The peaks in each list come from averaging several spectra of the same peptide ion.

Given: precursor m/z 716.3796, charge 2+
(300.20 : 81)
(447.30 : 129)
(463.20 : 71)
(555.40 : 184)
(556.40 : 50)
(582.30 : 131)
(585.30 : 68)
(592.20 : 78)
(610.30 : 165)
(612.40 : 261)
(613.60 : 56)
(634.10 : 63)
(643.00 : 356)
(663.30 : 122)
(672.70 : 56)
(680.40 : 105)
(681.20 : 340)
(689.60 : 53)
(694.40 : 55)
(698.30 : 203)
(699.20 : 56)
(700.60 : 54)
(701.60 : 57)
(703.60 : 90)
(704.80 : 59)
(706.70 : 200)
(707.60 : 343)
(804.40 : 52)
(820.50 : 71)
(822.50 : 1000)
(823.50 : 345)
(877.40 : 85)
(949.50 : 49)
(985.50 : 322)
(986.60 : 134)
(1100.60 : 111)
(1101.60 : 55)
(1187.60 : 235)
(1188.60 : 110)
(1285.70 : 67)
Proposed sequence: FPSDYPLGPPTLK
Est. probability: 99%
Molecular formula: C69H102N14O19
Monoisotopic mass: 1430.7446 Da
Matched intensity: 72%
Protein's organism: Schizosaccharomyces pombe
Interpreted peaks:
(300.20 : 81) none
(447.30 : 129) b4
(463.20 : 71) none
(555.40 : 184) y5
(556.40 : 50) y5 M+1
(582.30 : 131) a5
(585.30 : 68) y11-H2O²⁺
(592.20 : 78) b5-H2O
(610.30 : 165) b5
(612.40 : 261) y6
(613.60 : 56) y6 M+1
(634.10 : 63) none
(643.00 : 356) y12²⁺
(663.30 : 122) none
(672.70 : 56) none
(680.40 : 105) none
(681.20 : 340) none
(689.60 : 53) none
(694.40 : 55) none
(698.30 : 203) none
(699.20 : 56) none
(700.60 : 54) none
(701.60 : 57) none
(703.60 : 90) none
(704.80 : 59) none
(706.70 : 200) none
(707.60 : 343) prec-H2O²⁺
(804.40 : 52) y8-H2O
(820.50 : 71) b7
(822.50 : 1000) y8
(823.50 : 345) y8 M+1
(877.40 : 85) b8
(949.50 : 49) none
(985.50 : 322) y9
(986.60 : 134) y9 M+1
(1100.60 : 111) y10
(1101.60 : 55) y10 M+1
(1187.60 : 235) y11
(1188.60 : 110) y11 M+1
(1285.70 : 67) b12

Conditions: The sample is from Schizosaccharomyces pombe. Fragmentation = CID. Fragments were measured at unit resolution, so match them within 0.5 m/z.